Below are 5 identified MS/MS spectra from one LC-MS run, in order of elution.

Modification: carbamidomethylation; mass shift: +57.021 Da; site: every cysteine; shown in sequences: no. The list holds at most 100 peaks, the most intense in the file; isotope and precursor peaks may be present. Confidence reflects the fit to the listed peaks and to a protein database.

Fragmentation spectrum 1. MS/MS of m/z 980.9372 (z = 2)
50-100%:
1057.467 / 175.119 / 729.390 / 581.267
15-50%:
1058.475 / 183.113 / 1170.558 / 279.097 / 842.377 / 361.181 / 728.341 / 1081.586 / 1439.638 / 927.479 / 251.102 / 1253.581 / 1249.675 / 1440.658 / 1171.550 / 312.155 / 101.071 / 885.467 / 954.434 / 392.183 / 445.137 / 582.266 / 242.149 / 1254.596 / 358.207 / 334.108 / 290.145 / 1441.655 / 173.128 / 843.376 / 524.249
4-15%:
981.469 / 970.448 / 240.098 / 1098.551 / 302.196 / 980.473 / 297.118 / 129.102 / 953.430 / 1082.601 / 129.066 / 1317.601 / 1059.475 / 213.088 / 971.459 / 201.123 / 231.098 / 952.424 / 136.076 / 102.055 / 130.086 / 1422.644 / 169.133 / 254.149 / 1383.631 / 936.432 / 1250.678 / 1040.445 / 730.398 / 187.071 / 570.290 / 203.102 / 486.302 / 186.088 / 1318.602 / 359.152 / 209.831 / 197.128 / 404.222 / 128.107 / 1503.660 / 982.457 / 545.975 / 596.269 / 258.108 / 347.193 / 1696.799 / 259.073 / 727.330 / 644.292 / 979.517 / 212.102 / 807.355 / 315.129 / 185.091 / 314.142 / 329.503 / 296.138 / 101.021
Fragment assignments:
175.119  y1 +R
290.145  y2 +D
361.181  y3 +A
524.249  y4 +Y
581.267  y5 +G
728.341  y6 +F
842.377  y7 +N
970.448  y8 +Q
1057.467  y9 +S
1170.558  y10 +I
1317.601  y11 +M(ox)
1503.660  y13 +GE
201.123  b2 +VT
644.292  b6
952.424  y8-H2O
953.430  y8-NH3
1040.445  y9-NH3
807.355  y14-H2O++
183.113  b2-H2O
312.155  b3-H2O
727.330  b7-CH4SO
173.128  a2
186.088  int. QG
187.071  int. GE
203.102  int. TE-CO
213.088  int. TE-H2O
231.098  int. TE
240.098  int. EQ-H2O
258.108  int. EQ
297.118  int. EQG-H2O
315.129  int. EQG
334.108  int. GEM(ox)
101.071  imm(Q)
102.055  imm(E)
136.076  imm(Y)
582.266  y5 M+1
843.376  y7 M+1
971.459  y8 M+1
1058.475  y9 M+1
1059.475  y9 M+2
1318.602  y11 M+1
First choice: VTEQGEM(ox)ISQNFGYADR - high

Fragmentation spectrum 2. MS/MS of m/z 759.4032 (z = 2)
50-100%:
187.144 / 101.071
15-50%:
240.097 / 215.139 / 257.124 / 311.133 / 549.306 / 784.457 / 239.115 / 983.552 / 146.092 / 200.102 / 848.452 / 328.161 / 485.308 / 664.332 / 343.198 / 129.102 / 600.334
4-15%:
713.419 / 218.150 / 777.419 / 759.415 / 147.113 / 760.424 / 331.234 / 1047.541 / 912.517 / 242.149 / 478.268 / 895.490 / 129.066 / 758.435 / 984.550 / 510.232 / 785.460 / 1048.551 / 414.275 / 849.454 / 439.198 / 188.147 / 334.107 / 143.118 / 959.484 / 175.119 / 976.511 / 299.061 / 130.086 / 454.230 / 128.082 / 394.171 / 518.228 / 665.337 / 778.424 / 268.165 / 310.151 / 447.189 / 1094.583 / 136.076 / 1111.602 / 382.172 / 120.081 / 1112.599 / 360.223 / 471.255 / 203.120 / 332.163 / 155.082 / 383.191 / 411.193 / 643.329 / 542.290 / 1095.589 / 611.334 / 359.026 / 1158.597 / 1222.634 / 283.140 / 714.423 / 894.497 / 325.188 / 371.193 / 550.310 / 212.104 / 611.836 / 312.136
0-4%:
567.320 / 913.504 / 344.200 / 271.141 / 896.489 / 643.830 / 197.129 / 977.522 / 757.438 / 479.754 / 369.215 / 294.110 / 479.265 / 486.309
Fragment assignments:
147.113  y1 +K
218.150  y2 +A
331.234  y3 +L
478.268  y4 +M(ox)
549.306  y5 +A
664.332  y6 +D
777.419  y7 +L
848.452  y8 +A
976.511  y9 +Q
1047.541  y10 +A
215.139  b2 +TL
343.198  b3 +Q
471.255  b4 +Q
542.290  b5 +A
129.102  y1-H2O
130.086  y1-NH3
485.308  y5-CH4SO
600.334  y6-CH4SO
713.419  y7-CH4SO
784.457  y8-CH4SO
912.517  y9-CH4SO
959.484  y9-NH3
479.754  y9-H2O++
983.552  y10-CH4SO
1111.602  y11-CH4SO
643.329  y12-H2O++
197.129  b2-H2O
325.188  b3-H2O
454.230  b4-NH3
187.144  a2
271.141  int. AQA
328.161  int. QQA
332.163  int. AM(ox)L
334.107  int. DAM(ox)
371.193  int. ALDA
447.189  int. LDAM(ox)
101.071  imm(Q)
188.147  a2 M+1
344.200  b3 M+1
486.309  y5-CH4SO M+1
550.310  y5 M+1
643.830  y12-H2O++ M+1
665.337  y6 M+1
714.423  y7-CH4SO M+1
778.424  y7 M+1
785.460  y8-CH4SO M+1
849.454  y8 M+1
977.522  y9 M+1
984.550  y10-CH4SO M+1
1048.551  y10 M+1
1112.599  y11-CH4SO M+1
First choice: TLQQAQALDAM(ox)LAK - high

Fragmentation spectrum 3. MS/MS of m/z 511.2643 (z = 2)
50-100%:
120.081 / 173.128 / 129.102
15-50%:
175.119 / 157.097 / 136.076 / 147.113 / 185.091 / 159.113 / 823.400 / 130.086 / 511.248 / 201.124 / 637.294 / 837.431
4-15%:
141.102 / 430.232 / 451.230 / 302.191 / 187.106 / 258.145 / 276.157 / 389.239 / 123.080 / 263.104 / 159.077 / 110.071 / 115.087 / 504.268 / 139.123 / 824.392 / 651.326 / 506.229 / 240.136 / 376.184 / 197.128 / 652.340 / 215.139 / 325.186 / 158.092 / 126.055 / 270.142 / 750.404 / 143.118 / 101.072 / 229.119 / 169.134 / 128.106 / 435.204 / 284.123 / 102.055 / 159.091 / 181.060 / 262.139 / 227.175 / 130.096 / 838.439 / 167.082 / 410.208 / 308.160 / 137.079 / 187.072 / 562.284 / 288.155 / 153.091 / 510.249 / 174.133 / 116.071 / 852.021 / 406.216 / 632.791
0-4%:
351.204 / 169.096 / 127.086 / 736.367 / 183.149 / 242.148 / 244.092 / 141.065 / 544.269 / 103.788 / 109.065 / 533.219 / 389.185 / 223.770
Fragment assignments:
147.113  y1 +K
276.157  y2 +E
389.239  y3 +L
504.268  y4 +D
651.326  y5 +F
750.404  y6 +V
837.431  y7 +S
185.091  b2 +SP
129.102  y1-H2O
130.086  y1-NH3
258.145  y2-H2O
410.208  y7-H2O++
167.082  b2-H2O
157.097  a2
376.184  int. FDL
102.055  imm(E)
120.081  imm(F)
838.439  y7 M+1
First choice: SPSVFDLEK - high

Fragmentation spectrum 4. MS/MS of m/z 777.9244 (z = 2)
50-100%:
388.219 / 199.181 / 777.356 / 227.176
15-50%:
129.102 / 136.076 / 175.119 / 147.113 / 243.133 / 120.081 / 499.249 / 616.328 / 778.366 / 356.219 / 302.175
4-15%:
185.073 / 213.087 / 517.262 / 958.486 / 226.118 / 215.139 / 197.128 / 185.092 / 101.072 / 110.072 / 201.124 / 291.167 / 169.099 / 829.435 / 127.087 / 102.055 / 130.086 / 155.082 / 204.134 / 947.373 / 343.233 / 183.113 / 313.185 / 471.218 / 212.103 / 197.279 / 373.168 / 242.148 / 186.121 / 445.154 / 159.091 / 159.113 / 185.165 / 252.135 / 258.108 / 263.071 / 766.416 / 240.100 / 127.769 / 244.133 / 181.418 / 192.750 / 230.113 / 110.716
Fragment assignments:
147.113  y1 +K
204.134  y2 +G
291.167  y3 +S
388.219  y4 +P
517.262  y5 +E
616.328  y6 +V
829.435  y8 +NV
958.486  y9 +E
227.176  b2 +IL
356.219  b3 +E
129.102  y1-H2O
130.086  y1-NH3
499.249  y5-H2O
199.181  a2
185.092  int. PS
215.139  int. LE-CO
230.113  int. QE-CO
240.100  int. QE-H2O
242.148  int. IQ
243.133  int. LE
258.108  int. QE
313.185  int. NVV
471.218  int. QENV
101.072  imm(Q)
102.055  imm(E)
First choice: ILEIQENVVEPSGK - high

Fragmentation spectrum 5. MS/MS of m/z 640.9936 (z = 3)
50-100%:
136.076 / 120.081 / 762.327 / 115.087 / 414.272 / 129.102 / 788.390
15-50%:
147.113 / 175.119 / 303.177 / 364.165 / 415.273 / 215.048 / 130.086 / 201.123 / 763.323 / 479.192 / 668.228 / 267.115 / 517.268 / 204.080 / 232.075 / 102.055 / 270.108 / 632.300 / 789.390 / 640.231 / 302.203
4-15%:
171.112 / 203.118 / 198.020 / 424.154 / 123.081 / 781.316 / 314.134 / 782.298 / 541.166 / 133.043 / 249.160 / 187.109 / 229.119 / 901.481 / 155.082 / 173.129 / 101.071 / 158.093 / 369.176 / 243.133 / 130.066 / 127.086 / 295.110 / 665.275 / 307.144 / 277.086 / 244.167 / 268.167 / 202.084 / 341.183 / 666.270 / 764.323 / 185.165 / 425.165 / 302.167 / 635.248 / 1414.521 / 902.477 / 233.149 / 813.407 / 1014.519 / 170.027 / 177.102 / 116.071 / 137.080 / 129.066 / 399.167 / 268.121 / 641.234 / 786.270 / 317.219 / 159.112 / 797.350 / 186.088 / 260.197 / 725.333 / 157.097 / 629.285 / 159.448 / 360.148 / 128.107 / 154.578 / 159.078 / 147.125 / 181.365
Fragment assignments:
175.119  y1 +R
303.177  y3 +GA
517.268  y5 +VD
632.300  y6 +D
788.390  y8 +GV
901.481  y9 +L
201.123  b2 +VT
158.093  y1-NH3
173.129  a2
101.071  imm(Q)
120.081  imm(F)
789.390  y8 M+1
902.477  y9 M+1
First choice: VTFSADGTQLLGVDVDGAR - fairly high

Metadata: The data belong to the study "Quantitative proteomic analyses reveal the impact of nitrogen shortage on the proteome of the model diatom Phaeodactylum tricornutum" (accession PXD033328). Sample species: Phaeodactylum tricornutum. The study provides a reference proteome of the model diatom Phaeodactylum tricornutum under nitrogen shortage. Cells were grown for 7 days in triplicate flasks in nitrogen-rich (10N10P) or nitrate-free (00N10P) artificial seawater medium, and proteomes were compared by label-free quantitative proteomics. Recorded for this sample: strain: Pt1 CCMP2561; material: cells; time: 7 days. The protein sample was treated with trypsin for digestion. Acquired on Q Exactive HF with HCD.